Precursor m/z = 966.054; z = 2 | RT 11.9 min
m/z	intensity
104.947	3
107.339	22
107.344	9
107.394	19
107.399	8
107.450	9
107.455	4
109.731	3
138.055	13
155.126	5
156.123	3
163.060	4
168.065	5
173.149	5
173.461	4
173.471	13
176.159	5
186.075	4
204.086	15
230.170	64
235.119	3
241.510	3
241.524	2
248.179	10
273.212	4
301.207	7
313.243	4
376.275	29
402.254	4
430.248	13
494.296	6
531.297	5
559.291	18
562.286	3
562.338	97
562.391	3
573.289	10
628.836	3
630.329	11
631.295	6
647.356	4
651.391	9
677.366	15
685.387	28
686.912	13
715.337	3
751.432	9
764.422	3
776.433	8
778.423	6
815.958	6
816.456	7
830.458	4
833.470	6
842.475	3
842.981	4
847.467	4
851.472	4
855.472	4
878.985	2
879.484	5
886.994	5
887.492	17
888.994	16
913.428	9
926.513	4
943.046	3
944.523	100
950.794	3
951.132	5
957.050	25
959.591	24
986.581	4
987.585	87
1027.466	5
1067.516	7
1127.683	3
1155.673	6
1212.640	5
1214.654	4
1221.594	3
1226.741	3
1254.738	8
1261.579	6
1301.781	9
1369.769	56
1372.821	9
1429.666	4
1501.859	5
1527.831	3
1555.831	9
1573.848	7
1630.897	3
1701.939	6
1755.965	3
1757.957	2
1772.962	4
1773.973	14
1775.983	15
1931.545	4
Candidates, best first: {"(tmt)-AEEAK(tmt)PAVDGEK(tmt)": "confident"}
Modifications: a TMT 6/10/11-plex tag on the N-terminus, a TMT 6/10/11-plex tag on K5 and a TMT 6/10/11-plex tag on K12; Formula: C76[13C]12H146N17[15N]3O27; Monoisotopic mass: 1930.0980 Da; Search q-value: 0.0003; Measured neutral mass: 1930.093 Da; Residues whose order the peaks leave open: G10-E11
Peaks accounted for: y1 (376.275), y3 (562.338), y4 (677.366), y5 (776.433), y6 (847.467), y7 (944.523), y8 (1301.781), y8^2+ (651.391), y9 (1372.821), y9^2+ (686.912), y10 (1501.859), y10^2+ (751.432), y11 (1630.897), y11^2+ (815.958), b1 (301.207), b2 (430.248), b3 (559.291), b4 (630.329), b5 (987.585), b7 (1155.673), b8 (1254.738), b9 (1369.769), b9^2+ (685.387), b11 (1555.831), b11^2+ (778.423), y7-18 (926.513), a1 (273.212), a2 (402.254), a3 (531.297), a5 (959.591), a7 (1127.683), a8 (1226.741), a11 (1527.831), p-18^2+ (957.050), whole tag (230.170), y11^2+ M+1 (816.456)

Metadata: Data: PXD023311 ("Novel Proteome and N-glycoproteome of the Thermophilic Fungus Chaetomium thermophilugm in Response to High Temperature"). The sample derives from Thermochaetoides thermophila. The sample: strain: CGMCC 3.17990; material: mycelium; medium: CCM medium; time: 3 days growth; temperature: 30, 50 and 55 °C mixed in one TMT set; fraction: 6. Enzyme: trypsin. Fragmentation: HCD; instrument: Q Exactive Plus.